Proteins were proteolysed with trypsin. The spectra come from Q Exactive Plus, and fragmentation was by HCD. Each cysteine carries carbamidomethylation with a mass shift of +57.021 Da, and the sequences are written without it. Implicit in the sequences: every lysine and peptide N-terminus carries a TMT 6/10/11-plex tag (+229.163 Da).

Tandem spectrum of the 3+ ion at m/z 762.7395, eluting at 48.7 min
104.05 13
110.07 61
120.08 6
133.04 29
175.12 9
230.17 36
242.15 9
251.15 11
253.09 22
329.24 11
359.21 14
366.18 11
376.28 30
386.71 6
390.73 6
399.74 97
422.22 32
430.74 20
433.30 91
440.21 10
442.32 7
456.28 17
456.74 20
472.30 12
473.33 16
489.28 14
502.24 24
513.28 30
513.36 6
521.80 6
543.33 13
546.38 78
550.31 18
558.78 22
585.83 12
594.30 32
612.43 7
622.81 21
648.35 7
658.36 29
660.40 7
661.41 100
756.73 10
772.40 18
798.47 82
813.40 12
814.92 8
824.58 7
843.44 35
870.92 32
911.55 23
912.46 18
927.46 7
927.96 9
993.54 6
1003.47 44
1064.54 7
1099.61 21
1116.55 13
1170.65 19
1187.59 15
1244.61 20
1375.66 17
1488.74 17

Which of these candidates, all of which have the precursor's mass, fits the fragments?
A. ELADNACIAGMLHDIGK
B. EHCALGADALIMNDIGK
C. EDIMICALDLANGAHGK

Candidate A. Series b and y, matched ions: 29 for A, 8 for B and 4 for C.

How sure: 99%
Identified fragments:
mz,ion
376.28,y1 +K
433.30,y2 +G
546.38,y3 +I
661.41,y4 +D
798.47,y5 +H
399.74,y5^2
911.55,y6 +L
456.28,y6^2
521.80,y7^2 +M
1099.61,y8 +G
550.31,y8^2
1170.65,y9 +A
585.83,y9^2
814.92,y13^2
359.21,b1 +E
472.30,b2 +L
543.33,b3 +A
658.36,b4 +D
772.40,b5 +N
843.44,b6 +A
1003.47,b7 +C
1116.55,b8 +I
1187.59,b9 +A
1244.61,b10 +G
1375.66,b11 +M
1488.74,b12 +L
813.40,b13^2 +H
870.92,b14^2 +D
927.46,b15^2 +I
390.73,y5-H2O^2
756.73,p-H2O^3
242.15,IAG internal
251.15,LH internal
253.09,HD internal
366.18,LHD internal
104.05,imm(M)
110.07,imm(H)
133.04,imm(C(cam))
230.17,whole tag
927.96,b15^2 M+1
Likely co-fragmented peptide: VLAVVIPDAAATR (2+), giving y1 175.12, b2 442.32, y5 489.28, b3 513.36, b4 612.43, b6 824.58